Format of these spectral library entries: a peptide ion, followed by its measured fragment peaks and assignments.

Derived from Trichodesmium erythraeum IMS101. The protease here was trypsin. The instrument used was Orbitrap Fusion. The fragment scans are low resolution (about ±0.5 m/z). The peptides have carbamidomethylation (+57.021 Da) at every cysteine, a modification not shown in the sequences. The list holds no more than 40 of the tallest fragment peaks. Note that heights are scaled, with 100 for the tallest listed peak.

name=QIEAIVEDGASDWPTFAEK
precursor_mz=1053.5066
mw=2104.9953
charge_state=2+
mz, I(rel), ion
196.1, 12, 
197.1, 14, 
198.1, 11, 
201.0, 14, 
214.1, 32, a2
225.0, 12, b2-NH3
313.0, 10, 
314.1, 12, 
347.1, 17, y3
353.1, 24, b3-H2O
354.1, 41, b3-NH3
417.1, 17, 
424.1, 32, b4-H2O
425.1, 28, 
442.2, 35, b4
443.1, 12, b4 13C
494.1, 14, y4
510.3, 11, 
527.2, 12, a5
537.3, 14, b5-H2O
537.8, 12, 
538.2, 11, 
555.3, 14, b5
577.1, 11, 
674.2, 12, 
692.3, 100, y6
693.3, 25, y6 13C
698.4, 12, 
700.2, 11, 
732.4, 12, 
761.3, 11, 
864.5, 10, 
878.3, 38, y7
878.6, 14, 
879.3, 11, 
891.1, 19, 
921.2, 14, 
933.3, 13, 
993.3, 12, y8
1208.5, 20, y11
Confidence: firm, 99%

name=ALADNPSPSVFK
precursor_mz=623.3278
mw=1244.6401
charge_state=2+
mz, I(rel), ion
130.1, 17, 
147.0, 23, y1
157.0, 78, a2
158.1, 24, 
169.1, 19, 
185.0, 100, b2
186.1, 20, 
284.1, 25, 
294.2, 17, y2
301.0, 27, 
369.0, 17, 
371.2, 18, b4
381.1, 20, y7^2
393.2, 20, y3
394.3, 19, 
417.1, 18, 
421.1, 19, 
421.6, 18, 
432.1, 22, 
468.2, 20, b5-NH3
485.1, 18, b5
509.1, 21, 
560.3, 18, y5-NH3
573.3, 24, 
577.3, 66, y5
578.2, 42, 
587.2, 20, 
594.3, 18, 
610.1, 22, 
615.3, 17, 
646.2, 19, 
664.2, 28, y6
672.3, 21, 
761.3, 95, y7
762.3, 59, y7 13C
875.4, 27, y8
876.3, 74, 
877.3, 25, 
1061.4, 28, y10
1062.4, 17, y10 13C
Confidence: firm, 99%